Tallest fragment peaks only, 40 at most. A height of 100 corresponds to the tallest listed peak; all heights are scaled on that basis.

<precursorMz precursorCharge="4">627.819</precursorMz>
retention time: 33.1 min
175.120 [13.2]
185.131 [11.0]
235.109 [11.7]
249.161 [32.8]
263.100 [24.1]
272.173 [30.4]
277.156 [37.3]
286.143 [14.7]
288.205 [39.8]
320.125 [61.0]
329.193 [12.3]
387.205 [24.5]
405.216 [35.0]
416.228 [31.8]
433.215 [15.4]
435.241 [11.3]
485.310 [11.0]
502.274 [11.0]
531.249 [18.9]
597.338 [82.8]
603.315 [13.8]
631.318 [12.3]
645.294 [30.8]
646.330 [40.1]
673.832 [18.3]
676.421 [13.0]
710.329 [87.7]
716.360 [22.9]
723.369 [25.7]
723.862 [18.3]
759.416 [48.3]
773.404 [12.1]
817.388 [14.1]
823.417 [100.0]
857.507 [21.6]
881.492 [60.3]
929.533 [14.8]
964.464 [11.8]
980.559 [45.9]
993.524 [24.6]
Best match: ALGISPFHEH(cam)AEVVFTANDSGPR
Posterior probability: 0.25
Other candidates: ALGISPFH(cam)EHAEVVFTANDSGPR (0.25); (cam)-ALGISPFHEHAEVVFTANDSGPR (0.10)
Same sequence; the site is what is uncertain.
Neutral mass: 2507.247 Da
Peak annotations, taking the likeliest candidate: 175.120 y1; 272.173 y2; 329.193 y3; 416.228 y4; 531.249 y5; 645.294 y6; 817.388 y8; 964.464 y9; 646.330 y12^2; 185.131 b2; 673.832 b12^2; 723.369 b13^2

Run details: Source species: Homo sapiens. Experimental condition: material: kidney biopsy, formalin-fixed paraffin-embedded; clinical group: focal segmental glomerulosclerosis (children). Proteolytic enzyme: trypsin. Recorded with HCD fragmentation (instrument: Q Exactive HF).